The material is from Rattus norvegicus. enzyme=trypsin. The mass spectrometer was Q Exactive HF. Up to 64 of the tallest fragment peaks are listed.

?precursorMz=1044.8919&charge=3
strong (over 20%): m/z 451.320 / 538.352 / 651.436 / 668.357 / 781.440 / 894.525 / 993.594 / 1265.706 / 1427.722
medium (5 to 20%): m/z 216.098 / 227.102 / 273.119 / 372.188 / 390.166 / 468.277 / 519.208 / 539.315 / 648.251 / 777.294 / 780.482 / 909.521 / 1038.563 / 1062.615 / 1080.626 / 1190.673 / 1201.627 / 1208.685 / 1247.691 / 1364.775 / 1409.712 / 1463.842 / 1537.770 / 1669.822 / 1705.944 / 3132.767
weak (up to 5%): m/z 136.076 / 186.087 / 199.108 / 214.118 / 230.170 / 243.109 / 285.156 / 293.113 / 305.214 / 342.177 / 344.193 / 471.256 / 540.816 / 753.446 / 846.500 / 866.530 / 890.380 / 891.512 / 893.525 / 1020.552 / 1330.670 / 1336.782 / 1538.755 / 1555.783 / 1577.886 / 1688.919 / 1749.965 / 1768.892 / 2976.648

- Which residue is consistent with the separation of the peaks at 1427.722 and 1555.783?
  They sit 128.061 apart, and that matches glutamine (Q) (residue mass 128.059).

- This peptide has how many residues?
  It has 22 residues.

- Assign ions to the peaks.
  y1+ 451.320, y2+ 538.352, y3+ 651.436, y4+ 780.482, y5+ 909.521, y6+ 1038.563, y7+ 1201.627, y8+ 1330.670, y9+ 1427.722, y10+ 1555.783, y11+ 1669.822, y12+ 1768.892, b1+ 468.277, b2+ 539.315, b3+ 668.357, b4+ 781.440, b5+ 894.525, b6+ 993.594, b7+ 1080.626, b8+ 1208.685, b9+ 1265.706, b10+ 1364.775, b11+ 1463.842, b12+ 1577.886, b13+ 1705.944, y5-H2O+ 891.512, y6-H2O+ 1020.552, y9-H2O+ 1409.712, y10-H2O+ 1537.770, y10-NH3+ 1538.755, b7-H2O+ 1062.615, b8-H2O+ 1190.673, b9-H2O+ 1247.691, b13-NH3+ 1688.919, a4+ 753.446, a5+ 866.530, a10+ 1336.782, internal-QG 186.087, internal-PE-CO 199.108, internal-VN 214.118, internal-SQ 216.098, internal-PE 227.102, internal-NQ 243.109, internal-SQG 273.119, internal-QGV 285.156, internal-EY 293.113, internal-VNQ 342.177, internal-VSQG 372.188, internal-PEY 390.166, internal-PEYE 519.208, internal-PEYEE 648.251, internal-PEYEEE 777.294, Y immonium 136.076, whole tag 305.214

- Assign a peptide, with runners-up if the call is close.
  (tmtpro)-YAELLVSQGVVNQPEYEEEISK(tmtpro) (prob. 99%)

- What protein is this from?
  2-oxoglutarate dehydrogenase complex component E1 (Ogdh, Q5XI78), residues 540 to 561 (shared; other genes: 1).

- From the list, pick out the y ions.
  y1, y2, y3, y4, y5, y6, y7, y8, y9, y10, y11 and y12.